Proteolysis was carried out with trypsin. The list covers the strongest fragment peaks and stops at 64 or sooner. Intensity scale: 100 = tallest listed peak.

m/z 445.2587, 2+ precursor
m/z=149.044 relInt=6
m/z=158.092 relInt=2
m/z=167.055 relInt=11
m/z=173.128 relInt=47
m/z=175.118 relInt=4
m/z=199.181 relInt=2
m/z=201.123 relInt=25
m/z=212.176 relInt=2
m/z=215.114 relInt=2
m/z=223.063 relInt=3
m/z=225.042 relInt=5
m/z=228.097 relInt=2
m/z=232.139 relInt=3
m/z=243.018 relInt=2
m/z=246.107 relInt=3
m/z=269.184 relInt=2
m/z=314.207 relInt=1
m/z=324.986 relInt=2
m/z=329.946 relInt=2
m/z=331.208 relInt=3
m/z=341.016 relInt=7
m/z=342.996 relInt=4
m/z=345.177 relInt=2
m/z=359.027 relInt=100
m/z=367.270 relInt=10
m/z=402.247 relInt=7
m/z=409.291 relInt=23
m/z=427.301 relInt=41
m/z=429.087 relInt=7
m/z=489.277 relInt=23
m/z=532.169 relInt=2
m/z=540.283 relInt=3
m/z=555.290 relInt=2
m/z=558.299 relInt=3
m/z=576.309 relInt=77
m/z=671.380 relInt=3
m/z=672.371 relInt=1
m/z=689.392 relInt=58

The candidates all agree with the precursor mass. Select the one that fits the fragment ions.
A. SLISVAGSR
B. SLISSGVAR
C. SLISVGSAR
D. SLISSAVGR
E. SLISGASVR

Answer: D

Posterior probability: 99%
Matched peaks: {"158.092": "y(1)-NH3", "173.128": "a(2)", "175.118": "y(1)", "201.123": "b(2)", "215.114": "y(2)-NH3", "228.097": "internal SSA-H2O", "232.139": "y(2)", "246.107": "internal SSA", "314.207": "b(3)", "331.208": "y(3)", "345.177": "internal SSAV", "402.247": "y(4)", "489.277": "y(5)", "558.299": "y(6)-H2O", "576.309": "y(6)", "671.380": "y(7)-H2O", "672.371": "y(7)-NH3", "689.392": "y(7)"}